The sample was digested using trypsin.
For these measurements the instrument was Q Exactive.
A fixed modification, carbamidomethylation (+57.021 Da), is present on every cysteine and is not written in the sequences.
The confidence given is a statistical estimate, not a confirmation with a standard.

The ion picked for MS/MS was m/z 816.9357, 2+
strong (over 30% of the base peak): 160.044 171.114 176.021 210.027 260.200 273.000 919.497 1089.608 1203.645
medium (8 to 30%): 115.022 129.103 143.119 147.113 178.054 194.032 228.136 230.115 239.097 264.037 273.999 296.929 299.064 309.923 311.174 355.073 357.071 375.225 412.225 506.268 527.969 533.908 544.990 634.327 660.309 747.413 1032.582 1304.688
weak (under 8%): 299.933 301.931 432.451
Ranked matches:
1. VAGTTNGITALQMDIK (prob. 0.99)
Formula: C69H121N19O24S
Monoisotopic mass: 1631.8553 Da
Matched intensity: 50%
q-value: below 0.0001
Measured neutral mass: 1631.857 Da
Matched peaks: {"y1": 147.11, "y2": 260.20, "y3": 375.23, "y4": 506.27, "y5": 634.33, "y6": 747.41, "y8": 919.50, "y9": 1032.58, "y10": 1089.61, "y11": 1203.65, "y12": 1304.69, "b2": 171.11, "b3": 228.14, "y1-H2O": 129.10, "b4-H2O": 311.17, "b5-H2O": 412.23, "a2": 143.12, "internal AGT": 230.12}